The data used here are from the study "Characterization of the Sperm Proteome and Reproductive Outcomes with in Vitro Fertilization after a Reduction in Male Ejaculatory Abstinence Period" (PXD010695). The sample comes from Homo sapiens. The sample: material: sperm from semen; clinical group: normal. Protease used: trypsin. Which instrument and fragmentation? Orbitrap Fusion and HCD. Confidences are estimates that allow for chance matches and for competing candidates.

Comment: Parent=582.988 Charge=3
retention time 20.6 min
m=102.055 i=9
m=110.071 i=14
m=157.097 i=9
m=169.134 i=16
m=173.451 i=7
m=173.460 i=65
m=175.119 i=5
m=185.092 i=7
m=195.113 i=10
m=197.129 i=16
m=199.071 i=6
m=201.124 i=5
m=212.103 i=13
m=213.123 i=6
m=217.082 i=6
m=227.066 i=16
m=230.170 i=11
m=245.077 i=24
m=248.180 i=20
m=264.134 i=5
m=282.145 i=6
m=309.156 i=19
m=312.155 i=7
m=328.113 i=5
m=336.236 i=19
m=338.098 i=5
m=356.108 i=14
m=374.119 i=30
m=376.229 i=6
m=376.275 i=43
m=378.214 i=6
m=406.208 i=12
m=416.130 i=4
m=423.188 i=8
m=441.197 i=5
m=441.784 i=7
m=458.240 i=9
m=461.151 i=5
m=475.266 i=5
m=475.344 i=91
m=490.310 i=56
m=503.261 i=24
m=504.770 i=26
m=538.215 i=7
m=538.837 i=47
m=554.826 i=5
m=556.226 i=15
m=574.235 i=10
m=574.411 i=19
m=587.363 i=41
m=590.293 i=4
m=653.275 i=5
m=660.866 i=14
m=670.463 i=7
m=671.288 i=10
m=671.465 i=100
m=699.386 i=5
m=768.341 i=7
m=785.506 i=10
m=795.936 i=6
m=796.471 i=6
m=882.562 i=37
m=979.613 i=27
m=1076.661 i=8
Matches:
1. EDEISPPPPNPVVK(tmt) (0.99)
Mods: a TMT 6/10/11-plex tag on K14; Calculated mass: 1745.9403 Da; Share of listed intensity explained: 75%; Bond coverage: 11 of 13; Protein: cAMP-dependent protein kinase type I-alpha regulatory subunit (PRKAR1A, P10644); Species: Homo sapiens; Measured neutral mass: 1745.942 Da; Stretches of unproven order: E1-D2, I4-S5
Peaks accounted for:
- y4, 671.465
- y2, 475.344
- y7^2, 490.310
- y8^2, 538.837
- y1, 376.275
- y9^2, 587.363
- y6, 882.562
- b3, 374.119
- y7, 979.613
- PPPPN internal, 503.261
- b2, 245.077
- PPN internal, 309.156
- y3, 574.411
- y4^2, 336.236
- PV internal, 197.129
- PV-CO internal, 169.134
- b2-H2O, 227.066
- b5-H2O, 556.226
- b3-H2O, 356.108
- PN internal, 212.103
- PPPN internal, 406.208
- cleaved tag, 230.170
- y5, 785.506
- PP internal, 195.113
- b5, 574.235
- b6, 671.288
- a1, 102.055
- SP-CO internal, 157.097
- y8, 1076.661
- y6^2, 441.784
- b7, 768.341
- SP internal, 185.092
- SPP internal, 282.145
- a2, 217.082
- SPP-H2O internal, 264.134
- IS internal, 201.124
- b6-H2O, 653.275